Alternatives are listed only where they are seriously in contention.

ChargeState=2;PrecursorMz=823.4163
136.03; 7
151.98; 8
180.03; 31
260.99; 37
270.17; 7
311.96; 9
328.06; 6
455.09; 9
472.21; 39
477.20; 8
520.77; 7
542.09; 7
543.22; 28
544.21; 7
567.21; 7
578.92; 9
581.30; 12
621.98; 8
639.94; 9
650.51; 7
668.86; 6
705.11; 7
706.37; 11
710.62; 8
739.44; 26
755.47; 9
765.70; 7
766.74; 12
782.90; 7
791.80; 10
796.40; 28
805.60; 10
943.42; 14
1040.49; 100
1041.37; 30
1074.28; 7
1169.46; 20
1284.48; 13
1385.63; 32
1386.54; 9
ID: LM(ox)TDEPFGPVAPVTR
Certainty: secure, 99%
Protein's organism: Cupriavidus necator
Measured neutral mass: 1644.818 Da
Order taken from the database: P9-V10, P12-R15
Assignments:
b2	260.99
y4-NH3	455.09
y4	472.21
b4	477.20
y10^2	520.77
y5	543.22
y5 isotope	544.21
y7	739.44
y14^2	766.74
y8	796.40
y9	943.42
y10	1040.49
y10 isotope	1041.37
y11	1169.46
y12	1284.48
y13	1385.63
y13 isotope	1386.54

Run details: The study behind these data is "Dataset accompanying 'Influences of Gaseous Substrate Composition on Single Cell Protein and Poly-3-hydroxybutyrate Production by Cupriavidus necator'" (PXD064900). The sample originates from Cupriavidus necator H16. enzyme=trypsin. Run on Orbitrap Fusion Lumos. Fragments were measured at unit resolution, so match them within 0.5 m/z.